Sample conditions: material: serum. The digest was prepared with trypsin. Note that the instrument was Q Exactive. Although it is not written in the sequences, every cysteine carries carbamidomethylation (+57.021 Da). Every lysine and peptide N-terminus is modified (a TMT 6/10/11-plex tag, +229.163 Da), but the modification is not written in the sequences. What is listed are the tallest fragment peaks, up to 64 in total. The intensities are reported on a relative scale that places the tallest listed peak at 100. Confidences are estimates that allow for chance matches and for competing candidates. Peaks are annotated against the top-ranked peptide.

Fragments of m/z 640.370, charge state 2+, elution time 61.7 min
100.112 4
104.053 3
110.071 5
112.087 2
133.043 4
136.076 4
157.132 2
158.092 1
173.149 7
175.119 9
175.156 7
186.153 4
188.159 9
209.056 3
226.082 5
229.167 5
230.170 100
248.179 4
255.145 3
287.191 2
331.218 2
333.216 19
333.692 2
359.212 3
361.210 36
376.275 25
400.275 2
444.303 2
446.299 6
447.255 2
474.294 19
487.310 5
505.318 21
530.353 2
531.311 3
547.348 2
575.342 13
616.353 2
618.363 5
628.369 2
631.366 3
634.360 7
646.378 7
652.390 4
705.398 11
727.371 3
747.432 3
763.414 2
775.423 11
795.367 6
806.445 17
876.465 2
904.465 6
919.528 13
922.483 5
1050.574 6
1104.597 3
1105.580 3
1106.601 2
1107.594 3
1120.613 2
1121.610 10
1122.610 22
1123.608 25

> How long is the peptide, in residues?
A total of 7 residues.

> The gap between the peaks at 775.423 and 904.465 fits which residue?
They sit 129.042 apart, and that matches glutamate (E) (residue mass 129.043).

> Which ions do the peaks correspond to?
y1 376.275 | y2 505.318 | y3 634.360 | y4 705.398 | y5 806.445 | y6 919.528 | b1 361.210 | b2 474.294 | b3 575.342 | b4 646.378 | b5 775.423 | b6 904.465 | y2-H2O 487.310 | y3-H2O 616.353 | b4-H2O 628.369 | a1 333.216 | a2 446.299 | a3 547.348 | a6 876.465 | parent-H2O++ 631.366 | imm M 104.053 | tag ion 230.170

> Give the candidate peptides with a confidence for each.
{"MLTAEEK": 0.99}

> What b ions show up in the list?
b1, b2, b3, b4, b5 and b6.

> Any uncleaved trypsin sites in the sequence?
There are none.